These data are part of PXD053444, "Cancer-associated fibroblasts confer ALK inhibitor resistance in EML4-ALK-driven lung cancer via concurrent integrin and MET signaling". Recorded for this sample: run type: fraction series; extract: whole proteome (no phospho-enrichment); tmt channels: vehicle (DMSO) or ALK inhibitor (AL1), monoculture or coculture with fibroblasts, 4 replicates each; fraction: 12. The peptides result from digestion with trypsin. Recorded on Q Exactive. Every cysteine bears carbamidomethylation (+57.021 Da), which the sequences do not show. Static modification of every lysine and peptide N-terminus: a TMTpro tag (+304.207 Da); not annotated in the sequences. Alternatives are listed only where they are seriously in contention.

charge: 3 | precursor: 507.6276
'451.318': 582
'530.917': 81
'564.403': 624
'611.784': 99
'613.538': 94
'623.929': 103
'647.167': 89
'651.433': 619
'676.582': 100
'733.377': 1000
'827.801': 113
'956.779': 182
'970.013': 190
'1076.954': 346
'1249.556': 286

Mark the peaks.
y1 +K at 451.318 | y2 +L at 564.403 | y3 +S at 651.433 | b4 at 733.377

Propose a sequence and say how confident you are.
QQGDHSLK
P(correct): 0.98

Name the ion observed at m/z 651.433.
m/z: 651.433 | Ion: y3 | Description: the last 3 residues (SLK), charge 1+

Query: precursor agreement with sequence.
The expected m/z is 507.6274, making the error +0.4 ppm.

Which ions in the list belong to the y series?
y1, y2 and y3.